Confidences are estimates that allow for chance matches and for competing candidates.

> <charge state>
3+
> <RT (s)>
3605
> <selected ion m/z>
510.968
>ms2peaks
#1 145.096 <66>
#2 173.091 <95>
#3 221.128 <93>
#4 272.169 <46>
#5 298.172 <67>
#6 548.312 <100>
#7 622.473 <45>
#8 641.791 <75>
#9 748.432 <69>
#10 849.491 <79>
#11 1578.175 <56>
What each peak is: y(2) = 272.17, y(4) = 548.31, y(6) = 748.43, y(7) = 849.49, b(2) = 173.09, a(2) = 145.10, internal PSL = 298.17
Top candidate: TAVPSLLTSIYIPR
Reliability: strong
Modified residues: none
Molecular formula: C71H119N17O20
Explained intensity: 66%
From protein: Anaphase-promoting complex subunit 1 (mat-2, O18191)
Species: Caenorhabditis elegans

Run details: The sample was prepared from Caenorhabditis elegans. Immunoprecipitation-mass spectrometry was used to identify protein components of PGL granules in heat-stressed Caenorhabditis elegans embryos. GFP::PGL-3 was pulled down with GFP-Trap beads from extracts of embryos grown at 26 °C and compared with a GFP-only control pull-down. Sample conditions: material: embryos; treatment: heat stress (26 °C); extract: GFP-Trap immunoprecipitation. Proteolytic enzyme: trypsin. Fragmentation was carried out by HCD, with Orbitrap Exploris 480 as the instrument.